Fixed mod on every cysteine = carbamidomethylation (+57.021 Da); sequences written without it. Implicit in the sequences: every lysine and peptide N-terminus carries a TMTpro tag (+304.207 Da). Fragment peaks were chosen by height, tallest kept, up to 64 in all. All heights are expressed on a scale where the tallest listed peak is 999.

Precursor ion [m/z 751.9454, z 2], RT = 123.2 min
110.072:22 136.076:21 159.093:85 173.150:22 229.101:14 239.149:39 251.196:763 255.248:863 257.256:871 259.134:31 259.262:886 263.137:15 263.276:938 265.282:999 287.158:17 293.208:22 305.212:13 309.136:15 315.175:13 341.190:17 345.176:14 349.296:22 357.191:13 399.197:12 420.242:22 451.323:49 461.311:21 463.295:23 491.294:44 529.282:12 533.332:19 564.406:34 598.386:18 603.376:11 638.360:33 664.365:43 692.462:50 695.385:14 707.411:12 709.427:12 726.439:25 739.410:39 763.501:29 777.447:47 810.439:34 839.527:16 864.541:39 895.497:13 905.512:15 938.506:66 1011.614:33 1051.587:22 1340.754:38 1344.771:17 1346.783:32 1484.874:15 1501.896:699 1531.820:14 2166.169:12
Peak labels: 305.212 whole tag, 420.242 b1, 451.323 y1, 533.332 b2, 598.386 y2, 664.365 b3, 709.427 y3-NH3, 726.439 y3, 777.447 b4, 839.527 y4, 905.512 b5
Call: DIMIQFK
Match probability: 90%
Mods: only the fixed ones
Formula: C57[13C]14H117N11[15N]4O17S
Precursor error: -4.1 ppm
Matched intensity: 4%
Backbone bonds with an ion: 6 of 6
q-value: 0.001
Residues whose order the peaks leave open: none
Likely interfering peptide: WFTAQLK, 2+, precursor 751.46. Ions: 564.406 y2, 638.360 b2, 692.462 y3, 739.410 b3, 763.501 y4, 864.541 y5, 938.506 b5, 1011.614 y6, 1051.587 b6

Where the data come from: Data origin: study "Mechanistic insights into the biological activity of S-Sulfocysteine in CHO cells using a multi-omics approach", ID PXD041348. Derived from Cricetulus griseus. Sample details: run type: fraction series; strain: CHO-K1 GS; material: cells; extract: tryptic peptides, high pH reversed-phase fraction; fraction: fraction 4. Peptides were produced with trypsin as the protease. Instrument: timsTOF Pro.